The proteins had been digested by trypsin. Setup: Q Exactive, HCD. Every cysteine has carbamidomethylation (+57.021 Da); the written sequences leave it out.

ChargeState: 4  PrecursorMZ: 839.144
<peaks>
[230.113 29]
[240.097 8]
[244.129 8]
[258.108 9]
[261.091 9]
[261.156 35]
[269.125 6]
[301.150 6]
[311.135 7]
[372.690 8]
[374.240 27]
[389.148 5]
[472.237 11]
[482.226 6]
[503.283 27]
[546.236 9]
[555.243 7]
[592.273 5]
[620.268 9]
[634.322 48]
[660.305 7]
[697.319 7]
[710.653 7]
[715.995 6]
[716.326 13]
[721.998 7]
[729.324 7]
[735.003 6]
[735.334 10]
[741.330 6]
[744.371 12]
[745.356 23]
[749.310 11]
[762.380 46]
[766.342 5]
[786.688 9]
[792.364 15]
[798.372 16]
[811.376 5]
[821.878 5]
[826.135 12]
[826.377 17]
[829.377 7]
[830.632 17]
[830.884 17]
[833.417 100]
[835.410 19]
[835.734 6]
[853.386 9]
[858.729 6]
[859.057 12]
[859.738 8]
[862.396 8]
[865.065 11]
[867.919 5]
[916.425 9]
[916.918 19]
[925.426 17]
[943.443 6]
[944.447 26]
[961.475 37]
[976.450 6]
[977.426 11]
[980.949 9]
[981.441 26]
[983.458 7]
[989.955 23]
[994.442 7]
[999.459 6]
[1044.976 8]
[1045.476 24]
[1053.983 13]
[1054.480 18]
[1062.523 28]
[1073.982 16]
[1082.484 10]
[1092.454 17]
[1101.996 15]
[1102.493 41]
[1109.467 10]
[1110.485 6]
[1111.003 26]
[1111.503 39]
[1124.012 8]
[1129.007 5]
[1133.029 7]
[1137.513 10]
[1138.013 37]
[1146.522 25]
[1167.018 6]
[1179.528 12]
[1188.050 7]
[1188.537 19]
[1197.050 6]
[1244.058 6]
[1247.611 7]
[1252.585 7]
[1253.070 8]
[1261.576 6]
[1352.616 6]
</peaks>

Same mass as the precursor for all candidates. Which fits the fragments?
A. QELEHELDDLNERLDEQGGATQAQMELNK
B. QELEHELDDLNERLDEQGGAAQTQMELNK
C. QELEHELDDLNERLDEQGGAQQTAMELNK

(A)
Matched fragment ions of the b and y series: 26 for A, 22 for B and 21 for C.

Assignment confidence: 99%
Marked peaks: a2 230.11, b2-H2O 240.10, y2-NH3 244.13, b2 258.11, int. ME 261.09, y2 261.16, int. ATQ 301.15, y6-H2O^2 372.69, y3 374.24, int. QME 389.15, y8-H2O^2 472.24, b4-H2O 482.23, y4 503.28, b9-H2O^2 546.24, b9^2 555.24, b5-NH3 620.27, y5 634.32, b16^3 660.31, b18^3 722.00, y6-H2O 744.37, y6-NH3 745.36, b6-NH3 749.31, y6 762.38, b6 766.34, b21^3 798.37, b13^2 811.38, y7 833.42, b7-NH3 862.40, b14^2 867.92, b15-H2O^2 916.43, b15-NH3^2 916.92, b15^2 925.43, y8-NH3 944.45, y8 961.48, b8-NH3 977.43, b16-H2O^2 980.95, b16-NH3^2 981.44, b16^2 989.96, b8 994.44, b17-H2O^2 1044.98, b17-NH3^2 1045.48, b17^2 1053.98, b17^2 iso1 1054.48, y9 1062.52, b18-NH3^2 1073.98, b18^2 1082.48, b9-NH3 1092.45, b19-H2O^2 1102.00, b19-NH3^2 1102.49, b9 1109.47, b19^2 1111.00, b19^2 iso1 1111.50, b20-H2O^2 1137.51, b20-NH3^2 1138.01, b20^2 1146.52, b21-H2O^2 1188.05, b21-NH3^2 1188.54, b21^2 1197.05, y12 1247.61